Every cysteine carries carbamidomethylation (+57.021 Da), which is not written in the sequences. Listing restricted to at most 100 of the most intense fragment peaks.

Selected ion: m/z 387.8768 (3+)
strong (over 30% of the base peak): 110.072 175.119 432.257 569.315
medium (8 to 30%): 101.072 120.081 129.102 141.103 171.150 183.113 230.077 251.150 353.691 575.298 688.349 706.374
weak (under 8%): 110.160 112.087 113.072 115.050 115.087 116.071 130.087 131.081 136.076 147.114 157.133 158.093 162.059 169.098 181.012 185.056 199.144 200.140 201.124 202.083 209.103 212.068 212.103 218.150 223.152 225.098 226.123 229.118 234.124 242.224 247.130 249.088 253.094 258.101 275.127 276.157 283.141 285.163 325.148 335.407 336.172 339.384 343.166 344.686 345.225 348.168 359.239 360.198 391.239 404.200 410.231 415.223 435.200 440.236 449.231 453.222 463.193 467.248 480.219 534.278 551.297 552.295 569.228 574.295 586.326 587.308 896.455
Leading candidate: LDNLHHSGLR (firm)
Modifications: none
Calculated mass: 1160.6051 Da
Mass error: +3.0 ppm
Share of listed intensity explained: 63%
Taxon: Neurospora crassa
Order not shown by the fragments: L1-D2, G8-L9
Labelled peaks:
110.07 → Imm-H
112.09 → Imm-R-NH3
158.09 → y1-NH3
175.12 → y1
201.12 → a2
202.08 → DN-CO internal
225.10 → HS internal
229.12 → b2
230.08 → DN internal
247.13 → HH-CO internal
251.15 → LH internal
275.13 → HH internal
276.16 → y5-H2O^2
285.16 → y5^2
325.15 → b3-H2O
344.69 → y6-H2O^2
345.23 → y3
353.69 → y6^2
410.23 → y7^2
432.26 → y4
480.22 → DNLH internal
569.32 → y5
575.30 → b5-H2O
706.37 → y6

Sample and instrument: Derived from Neurospora crassa. The sample: strain: FGSC 2489; genotype: wild type; medium: Vogel's salts, pre-grown on 2% sucrose; treatment: D-galacturonic acid + L-rhamnose; dose: 1 mM each; time: 2 minute. Cleaved with trypsin. Data acquired on Q Exactive.